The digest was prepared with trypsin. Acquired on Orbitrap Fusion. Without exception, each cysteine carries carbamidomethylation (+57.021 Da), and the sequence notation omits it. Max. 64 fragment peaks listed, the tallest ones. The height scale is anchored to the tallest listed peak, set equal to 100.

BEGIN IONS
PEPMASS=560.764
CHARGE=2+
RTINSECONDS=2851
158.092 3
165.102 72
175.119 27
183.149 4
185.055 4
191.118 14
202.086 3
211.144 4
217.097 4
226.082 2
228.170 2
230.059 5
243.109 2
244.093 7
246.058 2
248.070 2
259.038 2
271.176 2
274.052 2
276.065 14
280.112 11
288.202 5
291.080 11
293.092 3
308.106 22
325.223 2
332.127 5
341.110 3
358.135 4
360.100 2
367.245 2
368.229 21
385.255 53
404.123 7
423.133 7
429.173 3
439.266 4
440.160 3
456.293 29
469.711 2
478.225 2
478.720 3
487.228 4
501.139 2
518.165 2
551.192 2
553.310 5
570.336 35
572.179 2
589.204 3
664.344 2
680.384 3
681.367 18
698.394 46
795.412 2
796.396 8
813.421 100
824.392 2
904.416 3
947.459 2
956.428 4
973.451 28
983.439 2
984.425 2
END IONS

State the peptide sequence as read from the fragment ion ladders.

Precursor neutral mass is 1119.513 Da (m/z 560.764, charge state 2+).

We read the y series from the C-terminus, starting from water plus a proton (19.018):
y1 175.119: +156.101 = R
y2 288.202: +113.083 = L/I
y3 385.255: +97.053 = P
y4 456.293: +71.038 = A
y5 570.336: +114.043 = N
y6 698.394: +128.058 = Q
y7 813.421: +115.027 = D
y8 973.451: +160.030 = C(+57.02)
Remaining mass between the last y ion and MH+: 147.07 = F

b series read N-terminus first; origin at a proton (1.007):
b2 308.106: +307.099 = a gap (could be C(+57.02) + F, in either order)
b3 423.133: +115.027 = D
b4 551.192: +128.059 = Q

Peptide: FCDQNAPLR | calculated mass: 1119.513 Da. The masses do not tell L from I, so that choice is not read from the ladders.

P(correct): 0.99
Fragment ions:
175.119 y1 +R
288.202 y2 +L
385.255 y3 +P
456.293 y4 +A
570.336 y5 +N
698.394 y6 +Q
813.421 y7 +D
973.451 y8 +C
487.228 y8^2
308.106 b2 +FC
423.133 b3 +D
551.192 b4 +Q
158.092 y1-NH3
271.176 y2-NH3
367.245 y3-H2O
368.229 y3-NH3
439.266 y4-NH3
553.310 y5-NH3
681.367 y6-NH3
795.412 y7-H2O
796.396 y7-NH3
956.428 y8-NH3
478.225 y8-H2O^2
478.720 y8-NH3^2
280.112 a2
183.149 int(PL-CO)
211.144 int(PL)
243.109 int(QN)
244.093 int(DQ)
248.070 int(CD-CO)
276.065 int(CD)
358.135 int(DQN)
404.123 int(CDQ)
429.173 int(DQNA)
518.165 int(CDQN)